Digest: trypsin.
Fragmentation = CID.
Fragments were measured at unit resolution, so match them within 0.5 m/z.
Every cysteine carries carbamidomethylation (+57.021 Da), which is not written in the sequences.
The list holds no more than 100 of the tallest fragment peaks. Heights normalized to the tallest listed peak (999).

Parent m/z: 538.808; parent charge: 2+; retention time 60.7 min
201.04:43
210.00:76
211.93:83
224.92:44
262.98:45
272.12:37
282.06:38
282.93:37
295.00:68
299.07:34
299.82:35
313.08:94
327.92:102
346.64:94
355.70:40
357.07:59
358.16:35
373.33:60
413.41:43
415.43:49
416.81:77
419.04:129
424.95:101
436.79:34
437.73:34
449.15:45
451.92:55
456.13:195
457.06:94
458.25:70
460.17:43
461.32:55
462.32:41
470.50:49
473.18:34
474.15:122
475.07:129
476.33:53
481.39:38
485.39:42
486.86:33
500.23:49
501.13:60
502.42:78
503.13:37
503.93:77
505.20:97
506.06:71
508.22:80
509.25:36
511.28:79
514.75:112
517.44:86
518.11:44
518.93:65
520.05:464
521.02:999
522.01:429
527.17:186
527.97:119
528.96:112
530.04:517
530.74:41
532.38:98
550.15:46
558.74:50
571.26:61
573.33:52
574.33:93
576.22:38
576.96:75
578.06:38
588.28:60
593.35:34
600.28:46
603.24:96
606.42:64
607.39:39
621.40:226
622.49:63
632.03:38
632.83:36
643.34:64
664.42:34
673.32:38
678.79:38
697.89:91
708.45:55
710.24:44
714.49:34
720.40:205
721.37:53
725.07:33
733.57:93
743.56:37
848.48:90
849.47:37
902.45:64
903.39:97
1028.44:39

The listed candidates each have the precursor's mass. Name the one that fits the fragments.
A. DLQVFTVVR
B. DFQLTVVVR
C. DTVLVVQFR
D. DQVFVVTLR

Option: A; peptide: DLQVFTVVR. The number of matched b and y ions is 11 for A, 6 for B, 3 for C and 3 for D.

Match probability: 0.99
What each peak is:
| m/z | ion |
|---|---|
| 373.33 | y3 |
| 474.15 | y4 |
| 621.40 | y5 |
| 720.40 | y6 |
| 848.48 | y7 |
| 424.95 | y7^2 |
| 357.07 | b3 |
| 456.13 | b4 |
| 603.24 | b5 |
| 902.45 | b8 |
| 201.04 | a2 |
| 530.04 | p-H2O^2 |
| 622.49 | y5 13C |
| 721.37 | y6 13C |
| 849.47 | y7 13C |